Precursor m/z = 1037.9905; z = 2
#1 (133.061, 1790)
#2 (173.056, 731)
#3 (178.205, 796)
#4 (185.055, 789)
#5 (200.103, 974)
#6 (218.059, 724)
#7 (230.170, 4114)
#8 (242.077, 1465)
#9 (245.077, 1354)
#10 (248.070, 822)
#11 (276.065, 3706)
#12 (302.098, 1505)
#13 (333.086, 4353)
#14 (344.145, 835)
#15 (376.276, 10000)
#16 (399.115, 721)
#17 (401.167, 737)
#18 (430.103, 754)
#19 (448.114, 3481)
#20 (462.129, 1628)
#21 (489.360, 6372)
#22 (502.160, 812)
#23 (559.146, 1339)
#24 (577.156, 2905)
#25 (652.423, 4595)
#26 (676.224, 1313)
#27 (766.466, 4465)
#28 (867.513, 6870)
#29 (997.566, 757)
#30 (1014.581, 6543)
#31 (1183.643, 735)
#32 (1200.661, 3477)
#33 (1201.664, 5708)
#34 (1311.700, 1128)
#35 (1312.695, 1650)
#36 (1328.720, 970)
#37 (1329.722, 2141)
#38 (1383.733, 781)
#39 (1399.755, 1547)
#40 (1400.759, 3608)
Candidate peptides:
- DC[Carbamidomethyl]GDEVAQWFTNYLK[TMT6plex] (confident, 99%)
Mods: carbamidomethylation on C2 and a TMT 6/10/11-plex tag on K15; Measured neutral mass: 2073.966 Da; Residues whose order the peaks leave open: D1-C2
Interpreted peaks: 376.276 y1, 489.360 y2, 652.423 y3, 766.466 y4, 867.513 y5, 1014.581 y6, 1200.661 y7, 1328.720 y8, 1399.755 y9, 276.065 b2, 333.086 b3, 448.114 b4, 577.156 b5, 676.224 b6, 1183.643 y7-NH3, 1311.700 y8-NH3, 430.103 b4-H2O, 559.146 b5-H2O, 248.070 a2, 173.056 int. GD, 200.103 int. AQ, 218.059 int. C[Carbamidomethyl]G, 245.077 int. DE, 302.098 int. GDE, 344.145 int. DEV, 401.167 int. GDEV, 462.129 int. C[Carbamidomethyl]GDE, 230.170 cleaved tag, 1312.695 y8-NH3 isotope

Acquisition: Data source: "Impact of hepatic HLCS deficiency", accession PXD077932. Sample origin: Mus musculus. Sample details: run type: fraction series; material: liver; genotype: Hlcs floxed; time: 24 h fasted; tmt mix: eGFP-injected control and iCre-injected Hlcs liver knockout; fraction: 3. Digestion of the proteins employed trypsin. The peptide ions were fragmented by HCD; the mass spectrometer was Orbitrap Fusion Lumos.